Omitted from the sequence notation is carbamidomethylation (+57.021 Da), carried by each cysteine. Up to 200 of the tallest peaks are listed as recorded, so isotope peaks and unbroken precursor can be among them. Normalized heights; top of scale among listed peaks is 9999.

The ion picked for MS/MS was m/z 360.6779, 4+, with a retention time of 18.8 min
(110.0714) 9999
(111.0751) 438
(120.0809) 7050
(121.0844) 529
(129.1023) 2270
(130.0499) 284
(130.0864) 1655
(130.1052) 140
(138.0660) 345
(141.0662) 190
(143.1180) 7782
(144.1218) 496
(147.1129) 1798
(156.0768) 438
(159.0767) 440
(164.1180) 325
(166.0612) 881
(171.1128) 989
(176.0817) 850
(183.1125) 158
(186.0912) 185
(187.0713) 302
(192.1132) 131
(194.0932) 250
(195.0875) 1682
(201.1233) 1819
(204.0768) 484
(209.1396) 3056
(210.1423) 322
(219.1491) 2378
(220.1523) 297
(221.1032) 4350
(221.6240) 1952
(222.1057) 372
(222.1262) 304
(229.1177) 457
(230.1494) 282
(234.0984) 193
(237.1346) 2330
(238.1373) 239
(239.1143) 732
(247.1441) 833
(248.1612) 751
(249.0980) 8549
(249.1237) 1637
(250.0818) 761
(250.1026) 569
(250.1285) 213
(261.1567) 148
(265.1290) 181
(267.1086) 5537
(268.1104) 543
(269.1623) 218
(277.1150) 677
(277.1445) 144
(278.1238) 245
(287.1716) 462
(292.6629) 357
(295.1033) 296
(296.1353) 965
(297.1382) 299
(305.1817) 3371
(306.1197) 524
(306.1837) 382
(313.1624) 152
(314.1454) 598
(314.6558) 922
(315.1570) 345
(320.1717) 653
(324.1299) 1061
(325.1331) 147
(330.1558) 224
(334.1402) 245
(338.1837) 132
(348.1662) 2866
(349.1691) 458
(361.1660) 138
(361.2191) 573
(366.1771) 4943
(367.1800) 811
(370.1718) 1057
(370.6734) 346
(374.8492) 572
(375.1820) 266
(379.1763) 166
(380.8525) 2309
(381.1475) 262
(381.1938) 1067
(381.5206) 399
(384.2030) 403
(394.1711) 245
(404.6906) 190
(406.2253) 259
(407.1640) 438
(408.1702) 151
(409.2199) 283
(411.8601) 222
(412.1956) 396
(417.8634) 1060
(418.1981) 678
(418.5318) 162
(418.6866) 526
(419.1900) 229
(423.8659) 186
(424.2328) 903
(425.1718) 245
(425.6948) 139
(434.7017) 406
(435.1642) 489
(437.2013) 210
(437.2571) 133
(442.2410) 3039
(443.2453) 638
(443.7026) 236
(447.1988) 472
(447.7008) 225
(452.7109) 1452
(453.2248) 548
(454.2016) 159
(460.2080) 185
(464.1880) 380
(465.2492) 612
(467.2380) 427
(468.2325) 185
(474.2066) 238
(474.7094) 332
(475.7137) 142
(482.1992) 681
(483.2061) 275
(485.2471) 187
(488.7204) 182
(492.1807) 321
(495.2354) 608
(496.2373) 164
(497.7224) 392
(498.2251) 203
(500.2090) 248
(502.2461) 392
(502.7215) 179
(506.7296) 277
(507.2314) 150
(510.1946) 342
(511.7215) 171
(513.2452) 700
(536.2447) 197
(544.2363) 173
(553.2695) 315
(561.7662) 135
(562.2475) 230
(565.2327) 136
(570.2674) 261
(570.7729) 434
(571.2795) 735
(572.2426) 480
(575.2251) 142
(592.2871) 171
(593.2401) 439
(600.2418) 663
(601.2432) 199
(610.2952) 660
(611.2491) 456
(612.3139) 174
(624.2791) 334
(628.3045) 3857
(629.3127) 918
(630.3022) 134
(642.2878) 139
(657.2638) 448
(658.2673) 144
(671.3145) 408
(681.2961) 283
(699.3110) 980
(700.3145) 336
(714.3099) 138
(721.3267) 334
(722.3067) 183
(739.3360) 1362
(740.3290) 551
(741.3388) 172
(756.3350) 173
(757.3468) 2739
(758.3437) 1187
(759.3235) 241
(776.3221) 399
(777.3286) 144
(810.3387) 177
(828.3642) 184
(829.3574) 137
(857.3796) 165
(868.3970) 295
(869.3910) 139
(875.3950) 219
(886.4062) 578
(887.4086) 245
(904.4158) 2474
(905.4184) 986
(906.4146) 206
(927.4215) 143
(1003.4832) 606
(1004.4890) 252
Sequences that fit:
1) AVEHVFEGEHGTK, 99%
Elemental formula: C63H94N18O21
Theoretical neutral mass: 1438.6841 Da
Precursor mass error: -1.1 ppm
Matched intensity: 72%
Bond coverage: 11 of 12
Neutral mass: 1438.682 Da
Residues the ladder does not order: A1-V2
Fragment annotation:
m/z 110.07: H immonium
m/z 111.08: H immonium iso1
m/z 120.08: F immonium
m/z 121.08: F immonium iso1
m/z 129.10: y1-H2O
m/z 130.09: y1-NH3
m/z 130.11: y1-H2O iso1
m/z 141.07: int(GT-H2O)
m/z 143.12: a2
m/z 144.12: a2 iso1
m/z 147.11: y1
m/z 159.08: int(GT)
m/z 171.11: b2
m/z 187.07: int(EG)
m/z 195.09: int(HG)
m/z 201.12: int(VE-CO)
m/z 209.14: int(HV-CO)
m/z 210.14: int(HV-CO) iso1
m/z 219.15: int(VF-CO)
m/z 220.15: int(VF-CO) iso1
m/z 221.62: y4^2
m/z 222.13: y4^2 iso1
m/z 229.12: int(VE)
m/z 230.15: y2-H2O
m/z 237.13: int(HV)
m/z 238.14: int(HV) iso1
m/z 239.11: int(EH-CO)
m/z 247.14: int(VF)
m/z 248.16: y2
m/z 249.10: int(EH-H2O)
m/z 250.10: int(EH-H2O) iso1
m/z 267.11: int(EH)
m/z 268.11: int(EH) iso1
m/z 278.12: int(HGT-H2O)
m/z 287.17: y3-H2O
m/z 296.14: int(HGT)
m/z 297.14: int(HGT) iso1
m/z 305.18: y3
m/z 306.12: int(GEH-H2O)
m/z 306.18: y3 iso1
m/z 314.66: y6^2
m/z 315.16: y6^2 iso1
m/z 324.13: int(GEH)
m/z 325.13: int(GEH) iso1
m/z 334.14: int(FEG)
m/z 348.17: int(VEH-H2O)
m/z 349.17: int(VEH-H2O) iso1
m/z 366.18: int(VEH)
m/z 367.18: int(VEH) iso1
m/z 370.17: y7-H2O^2
m/z 370.67: y7-H2O^2 iso1
m/z 379.18: y7^2
m/z 380.85: y10^3
m/z 384.20: int(HVF)
m/z 423.87: y11^3
m/z 424.23: y4-H2O
m/z 442.24: y4
m/z 443.25: y4 iso1
m/z 443.70: y8-H2O^2
m/z 452.71: y8^2
m/z 502.25: y9^2
m/z 513.25: int(EHVF)
m/z 553.27: y5-H2O
m/z 561.77: y10-H2O^2
m/z 570.77: y10^2
m/z 571.28: y5
m/z 610.30: y6-H2O
m/z 628.30: y6
m/z 629.31: y6 iso1
m/z 739.34: y7-H2O
m/z 757.35: y7
m/z 758.34: y7 iso1
m/z 886.41: y8-H2O
m/z 887.41: y8-H2O iso1
m/z 904.42: y8
m/z 905.42: y8 iso1
m/z 906.41: y8 iso2
m/z 1003.48: y9
m/z 1004.49: y9 iso1

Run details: Experimental condition: run type: standard. Fragmentation technique: HCD. Sample: chemically synthesised peptides.